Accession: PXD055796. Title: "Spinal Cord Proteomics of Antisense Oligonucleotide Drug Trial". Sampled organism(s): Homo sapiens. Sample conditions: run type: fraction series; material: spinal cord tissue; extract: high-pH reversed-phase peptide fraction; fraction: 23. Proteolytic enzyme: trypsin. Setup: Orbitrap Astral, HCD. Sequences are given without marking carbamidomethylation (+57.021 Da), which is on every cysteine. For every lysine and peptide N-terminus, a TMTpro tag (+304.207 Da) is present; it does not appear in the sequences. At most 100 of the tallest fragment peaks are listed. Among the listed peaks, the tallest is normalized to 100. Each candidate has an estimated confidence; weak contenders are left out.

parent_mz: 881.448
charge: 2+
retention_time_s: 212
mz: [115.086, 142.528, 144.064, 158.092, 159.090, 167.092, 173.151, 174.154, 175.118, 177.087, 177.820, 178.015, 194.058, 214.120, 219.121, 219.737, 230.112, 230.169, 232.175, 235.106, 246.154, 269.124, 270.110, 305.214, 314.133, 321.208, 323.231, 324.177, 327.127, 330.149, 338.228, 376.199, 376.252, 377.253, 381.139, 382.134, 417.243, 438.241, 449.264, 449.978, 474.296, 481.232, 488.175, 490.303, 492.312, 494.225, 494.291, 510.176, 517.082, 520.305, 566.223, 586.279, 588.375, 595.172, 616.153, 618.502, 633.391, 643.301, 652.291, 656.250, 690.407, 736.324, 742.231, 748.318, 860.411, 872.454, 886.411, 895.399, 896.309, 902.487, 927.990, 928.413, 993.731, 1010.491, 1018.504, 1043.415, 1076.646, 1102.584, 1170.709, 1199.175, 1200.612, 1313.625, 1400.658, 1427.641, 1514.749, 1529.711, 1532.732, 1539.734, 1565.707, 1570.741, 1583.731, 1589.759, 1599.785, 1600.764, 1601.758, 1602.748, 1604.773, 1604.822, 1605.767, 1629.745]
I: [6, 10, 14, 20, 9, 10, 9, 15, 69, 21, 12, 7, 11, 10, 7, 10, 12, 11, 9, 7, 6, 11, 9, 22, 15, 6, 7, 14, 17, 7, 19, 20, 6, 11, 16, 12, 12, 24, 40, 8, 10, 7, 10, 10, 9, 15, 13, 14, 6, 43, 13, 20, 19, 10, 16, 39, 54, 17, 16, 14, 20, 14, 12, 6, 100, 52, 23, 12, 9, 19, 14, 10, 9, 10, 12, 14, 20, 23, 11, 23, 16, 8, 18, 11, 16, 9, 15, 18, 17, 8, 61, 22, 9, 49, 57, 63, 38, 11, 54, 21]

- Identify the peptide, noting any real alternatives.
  {"GSALGPDEAGGELER": 0.99}

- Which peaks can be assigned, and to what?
  y1 = 175.118, y3 = 417.243, y8 = 860.411, y13 = 1313.625, y14 = 1400.658, b2 = 449.264, b3 = 520.305, b4 = 633.391, b5 = 690.407, b7 = 902.487, b9 = 1102.584, y1-NH3 = 158.092, y5-NH3 = 586.279, y6-NH3 = 643.301, a3 = 492.312, prec-H2O²⁺ = 872.454, whole tag = 305.214

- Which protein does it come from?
  Liprin-alpha-3 (PPFIA3, O75145), residues 16 to 30.